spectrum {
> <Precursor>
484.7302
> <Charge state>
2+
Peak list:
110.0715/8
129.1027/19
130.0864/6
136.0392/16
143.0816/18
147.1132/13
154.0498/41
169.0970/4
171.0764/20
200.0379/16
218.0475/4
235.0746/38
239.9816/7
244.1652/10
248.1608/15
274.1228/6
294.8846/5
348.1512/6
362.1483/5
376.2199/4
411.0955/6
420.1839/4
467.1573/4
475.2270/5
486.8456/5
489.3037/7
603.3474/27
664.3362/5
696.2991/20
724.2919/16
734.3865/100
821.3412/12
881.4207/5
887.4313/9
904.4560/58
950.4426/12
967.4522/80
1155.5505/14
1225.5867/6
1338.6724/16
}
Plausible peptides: {"SM[Oxidation]MNLQTK": "high"}
Mods: oxidation on M2; Molecular formula: C38H69N11O14S2; Calculated monoisotopic mass: 967.4467 Da; Bond coverage: 7 of 7; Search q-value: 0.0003; Protein match: DNA topoisomerase 1 (TOP1, P11387); Precursor neutral mass: 967.446 Da
Matched peaks:
734.39	y6
235.07	b2
603.35	y5
171.08	b2-CH4SO
129.10	y1-H2O
248.16	y2
147.11	y1
489.30	y4
130.09	y1-NH3
881.42	y7
376.22	y3

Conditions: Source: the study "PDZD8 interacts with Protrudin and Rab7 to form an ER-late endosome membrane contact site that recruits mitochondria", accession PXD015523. The sample was prepared from Homo sapiens. Recorded for this sample: strain: HCT116; material: cells; treatment: DSP crosslinking; extract: immunoprecipitation, on-bead tryptic digest. Protease: trypsin. Mass spectrometer: Q Exactive Plus. Processing: isotope clusters collapsed and converted to charge 1; other peaks left as measured.